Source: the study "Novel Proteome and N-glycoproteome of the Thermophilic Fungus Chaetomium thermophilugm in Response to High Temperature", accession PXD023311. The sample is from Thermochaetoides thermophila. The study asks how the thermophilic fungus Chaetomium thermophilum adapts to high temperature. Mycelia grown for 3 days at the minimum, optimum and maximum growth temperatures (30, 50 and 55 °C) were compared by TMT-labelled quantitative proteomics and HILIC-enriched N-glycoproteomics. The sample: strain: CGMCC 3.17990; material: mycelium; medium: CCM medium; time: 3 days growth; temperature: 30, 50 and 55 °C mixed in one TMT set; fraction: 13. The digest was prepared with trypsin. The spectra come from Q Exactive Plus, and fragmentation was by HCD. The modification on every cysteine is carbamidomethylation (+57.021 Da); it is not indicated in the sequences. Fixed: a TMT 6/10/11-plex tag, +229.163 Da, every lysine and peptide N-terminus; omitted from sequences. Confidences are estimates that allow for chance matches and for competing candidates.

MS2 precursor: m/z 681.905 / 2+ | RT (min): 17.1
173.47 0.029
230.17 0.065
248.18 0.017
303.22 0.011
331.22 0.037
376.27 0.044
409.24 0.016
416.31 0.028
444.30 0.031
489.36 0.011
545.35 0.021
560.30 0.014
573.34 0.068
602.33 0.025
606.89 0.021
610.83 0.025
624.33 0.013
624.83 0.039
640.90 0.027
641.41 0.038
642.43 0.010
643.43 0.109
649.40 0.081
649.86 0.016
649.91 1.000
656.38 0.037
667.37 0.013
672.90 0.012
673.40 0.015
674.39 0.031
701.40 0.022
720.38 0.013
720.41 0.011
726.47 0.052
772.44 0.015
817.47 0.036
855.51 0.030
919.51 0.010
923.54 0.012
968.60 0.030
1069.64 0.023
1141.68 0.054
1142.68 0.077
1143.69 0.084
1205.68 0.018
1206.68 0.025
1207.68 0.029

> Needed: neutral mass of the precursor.
The value is 1361.795 Da, the product of (m/z − 1.00728) and 2.

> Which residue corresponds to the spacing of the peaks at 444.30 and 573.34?
A difference of 129.04 is observed; it matches glutamate (E), residue mass 129.04.

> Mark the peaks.
230.17 -> whole tag, 303.22 -> a1, 331.22 -> b1, 376.27 -> y1, 416.31 -> a2, 444.30 -> b2, 489.36 -> y2, 545.35 -> a3, 573.34 -> b3, 643.43 -> y4, 649.91 -> precursor-64(2+), 656.38 -> b4-64, 672.90 -> precursor-18(2+), 673.40 -> precursor-18(2+) isotope, 720.38 -> b4, 726.47 -> y5-64, 855.51 -> y6-64, 919.51 -> y6, 923.54 -> b7-64, 968.60 -> y7-64

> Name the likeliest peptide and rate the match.
1) TIEM[Oxidation]PGLK, firm
Probable co-eluting peptide: AATEVAQTDLPPTHPIR (3+, m/z 682.71): 602.33 -> b4, 701.40 -> b5, 720.41 -> y6, 772.44 -> b6, 817.47 -> y7